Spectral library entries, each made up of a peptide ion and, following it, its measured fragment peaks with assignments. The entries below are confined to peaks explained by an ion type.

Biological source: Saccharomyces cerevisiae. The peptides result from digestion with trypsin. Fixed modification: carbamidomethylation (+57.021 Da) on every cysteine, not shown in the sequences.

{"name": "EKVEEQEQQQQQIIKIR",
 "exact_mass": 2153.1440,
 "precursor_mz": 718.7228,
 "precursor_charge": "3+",
 "ions": [[357.211,21,"b3"],[399.269,18,"y3-NH3"],[416.296,39,"y3"],[529.382,69,"y4"],[615.294,20,"b5"],[642.467,92,"y5"],[743.360,28,"b6"],[753.497,15,"y6-NH3"],[770.523,100,"y6"],[854.388,19,"b7-H2O"],[872.407,32,"b7"],[881.550,28,"y7-NH3"],[898.580,89,"y7"],[1026.646,49,"y8"],[1137.674,16,"y9-NH3"],[1154.693,22,"y9"],[1668.902,17,"y13"]]}
Confidence: 99%